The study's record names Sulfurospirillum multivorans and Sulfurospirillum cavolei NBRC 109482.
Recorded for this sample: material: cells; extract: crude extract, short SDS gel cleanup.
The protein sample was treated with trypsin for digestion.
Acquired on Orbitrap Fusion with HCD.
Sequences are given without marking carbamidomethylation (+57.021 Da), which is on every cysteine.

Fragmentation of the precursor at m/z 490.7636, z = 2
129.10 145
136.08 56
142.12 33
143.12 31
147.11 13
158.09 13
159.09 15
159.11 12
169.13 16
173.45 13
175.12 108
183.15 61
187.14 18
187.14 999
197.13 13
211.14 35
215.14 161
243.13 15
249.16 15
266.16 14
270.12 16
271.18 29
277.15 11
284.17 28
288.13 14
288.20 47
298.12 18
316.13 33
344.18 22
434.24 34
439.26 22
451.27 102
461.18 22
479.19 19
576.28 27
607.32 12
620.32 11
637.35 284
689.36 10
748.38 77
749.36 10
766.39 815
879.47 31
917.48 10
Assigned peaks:
mz,ion
175.12,y(1) +R
288.20,y(2) +L
451.27,y(3) +Y
637.35,y(4) +W
766.39,y(5) +E
879.47,y(6) +I
215.14,b(2) +TI
344.18,b(3) +E
158.09,y(1)-NH3
271.18,y(2)-NH3
434.24,y(3)-NH3
620.32,y(4)-NH3
748.38,y(5)-H2O
749.36,y(5)-NH3
197.13,b(2)-H2O
187.14,a(2)
243.13,internal IE
249.16,internal YL-CO
277.15,internal YL
288.13,internal EW-CO
298.12,internal EW-H2O
316.13,internal EW
461.18,internal EWY-H2O
479.19,internal EWY
136.08,immonium Y
159.09,immonium W
ID: TIEWYLR (high)
Mods: none
Elemental formula: C47H69N11O12
Theoretical neutral mass: 979.5127 Da
Intensity explained: 85%
Bonds covered: 6 of 6
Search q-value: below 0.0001
Precursor neutral mass: 979.513 Da
Order taken from the database: none